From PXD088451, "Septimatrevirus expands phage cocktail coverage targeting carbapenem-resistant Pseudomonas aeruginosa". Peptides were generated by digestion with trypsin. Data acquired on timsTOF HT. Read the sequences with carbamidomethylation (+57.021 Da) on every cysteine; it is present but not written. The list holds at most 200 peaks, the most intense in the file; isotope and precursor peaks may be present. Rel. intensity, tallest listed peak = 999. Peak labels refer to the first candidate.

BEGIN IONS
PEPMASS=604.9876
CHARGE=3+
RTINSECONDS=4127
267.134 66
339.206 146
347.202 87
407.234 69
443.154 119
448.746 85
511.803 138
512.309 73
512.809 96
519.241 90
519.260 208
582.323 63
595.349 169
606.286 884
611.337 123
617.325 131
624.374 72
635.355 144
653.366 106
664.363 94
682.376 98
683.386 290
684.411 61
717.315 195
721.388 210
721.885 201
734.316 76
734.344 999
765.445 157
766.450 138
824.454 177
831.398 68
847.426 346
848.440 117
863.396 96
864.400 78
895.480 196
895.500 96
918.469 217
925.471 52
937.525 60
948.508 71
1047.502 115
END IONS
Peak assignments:
347.202 → y3 +ATR
519.260 → y5 +GD
734.344 → y7 +QS
847.426 → y8 +L
918.469 → y9 +A
1047.502 → y10 +E
721.388 → y14 2+
582.323 → b7
653.366 → b8 +A
895.480 → b10 +LE
717.315 → y7-NH3
635.355 → b8-H2O
948.508 → b11-H2O
595.349 → internal-PLALEA
721.885 → y14 2+ isotope
Top hit: AAAASPLALEALQSGDATR 99%
Mods: none
Monoisotopic mass: 1811.9377 Da
Share of listed intensity explained: 47%
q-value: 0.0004
Neutral mass: 1811.941 Da